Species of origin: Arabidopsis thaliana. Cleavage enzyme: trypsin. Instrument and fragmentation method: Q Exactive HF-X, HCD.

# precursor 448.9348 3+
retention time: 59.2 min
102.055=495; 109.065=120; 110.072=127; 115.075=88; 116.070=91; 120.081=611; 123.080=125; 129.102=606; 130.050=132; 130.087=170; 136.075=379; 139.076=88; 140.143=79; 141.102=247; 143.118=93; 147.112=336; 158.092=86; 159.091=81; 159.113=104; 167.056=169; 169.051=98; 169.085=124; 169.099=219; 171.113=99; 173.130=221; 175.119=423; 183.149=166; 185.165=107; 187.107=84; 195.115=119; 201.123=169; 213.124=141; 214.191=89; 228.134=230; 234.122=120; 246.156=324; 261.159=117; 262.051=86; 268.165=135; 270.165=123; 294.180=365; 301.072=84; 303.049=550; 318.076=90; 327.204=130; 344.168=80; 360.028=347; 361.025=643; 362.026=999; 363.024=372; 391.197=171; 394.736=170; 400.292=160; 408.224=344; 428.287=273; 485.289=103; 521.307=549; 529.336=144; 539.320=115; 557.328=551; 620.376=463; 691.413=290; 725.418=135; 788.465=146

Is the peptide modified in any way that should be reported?
No modifications to list.

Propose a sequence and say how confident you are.
KISVEPAVLNFK (99%)

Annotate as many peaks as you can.
Imm-E 102.055, Imm-F 120.081, y1-H2O 129.102, y1-NH3 130.087, y1 147.112, a2 214.191, y4 2+ 261.159, PAV internal 268.165, b5-H2O 2+ 270.165, y2 294.180, VLN internal 327.204, y3-NH3 391.197, y7 2+ 394.736, a4 400.292, y3 408.224, b4 428.287, y4 521.307, a5 529.336, b5-H2O 539.320, b5 557.328, y5 620.376, y6 691.413, b7 725.418, y7 788.465